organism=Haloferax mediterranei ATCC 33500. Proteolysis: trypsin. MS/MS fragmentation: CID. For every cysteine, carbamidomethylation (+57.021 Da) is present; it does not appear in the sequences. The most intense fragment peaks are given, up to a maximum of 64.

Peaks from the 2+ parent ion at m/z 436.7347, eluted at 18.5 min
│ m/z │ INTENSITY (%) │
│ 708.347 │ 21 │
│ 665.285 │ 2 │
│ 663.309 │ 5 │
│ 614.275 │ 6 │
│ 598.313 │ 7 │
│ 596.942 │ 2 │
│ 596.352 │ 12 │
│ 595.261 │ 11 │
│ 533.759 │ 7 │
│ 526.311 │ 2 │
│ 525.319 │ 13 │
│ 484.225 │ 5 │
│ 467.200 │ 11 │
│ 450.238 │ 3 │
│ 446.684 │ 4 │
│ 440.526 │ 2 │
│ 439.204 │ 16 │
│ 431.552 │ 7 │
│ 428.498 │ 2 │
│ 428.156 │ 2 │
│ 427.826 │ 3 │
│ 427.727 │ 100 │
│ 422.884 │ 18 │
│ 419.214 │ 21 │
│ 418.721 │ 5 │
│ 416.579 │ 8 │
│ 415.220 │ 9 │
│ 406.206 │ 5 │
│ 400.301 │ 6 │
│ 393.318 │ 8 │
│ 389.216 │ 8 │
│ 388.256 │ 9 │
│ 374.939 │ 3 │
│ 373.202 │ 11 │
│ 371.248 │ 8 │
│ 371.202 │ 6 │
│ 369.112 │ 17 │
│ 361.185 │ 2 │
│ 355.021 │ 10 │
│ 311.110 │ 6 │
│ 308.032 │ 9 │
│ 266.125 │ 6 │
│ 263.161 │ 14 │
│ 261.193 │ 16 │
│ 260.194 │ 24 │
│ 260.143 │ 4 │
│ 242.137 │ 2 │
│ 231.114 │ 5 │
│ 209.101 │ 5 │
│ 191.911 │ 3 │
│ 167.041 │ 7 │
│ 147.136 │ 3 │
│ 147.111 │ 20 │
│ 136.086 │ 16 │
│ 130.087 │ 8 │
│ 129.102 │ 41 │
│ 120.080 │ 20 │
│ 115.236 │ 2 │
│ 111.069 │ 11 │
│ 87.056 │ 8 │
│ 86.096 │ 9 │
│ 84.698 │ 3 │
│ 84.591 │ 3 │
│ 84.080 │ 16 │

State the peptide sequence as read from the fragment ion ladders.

Since the precursor at m/z 436.7347 has charge 2+, its neutral mass is 871.455 Da.

y series (read from the C-terminus; start 19.018, water plus a proton):
y1 147.111: +128.093 = K
y2 260.194: +113.083 = L/I
y3 388.256: +128.062 = Q
y4 525.319: +137.063 = H
y5 596.352: +71.033 = A
MH+ minus the last y ion: 276.11 = a gap that fits E + F (order open)

That gives [276.11 Da]AHQLK; these steps do not settle the rest. L is written for L/I.

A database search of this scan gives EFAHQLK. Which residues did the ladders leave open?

Gap 276.11 -> EF (276.111)
Its calculated mass is 871.455 Da, and the precursor gives 871.455.

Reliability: 0.99
Matched peaks: y1+ at 147.111, y2+ at 260.194, y3+ at 388.256, y4+ at 525.319, y4++ at 263.161, y5+ at 596.352, y1-H2O+ at 129.102, y1-NH3+ at 130.087, b4-H2O+ at 467.200, b5-H2O+ at 595.261, b6-H2O+ at 708.347, precursor-H2O++ at 427.727, int(AH) at 209.101, int(HQ) at 266.125, imm K-NH3 at 84.080, imm L/I at 86.096, imm F at 120.080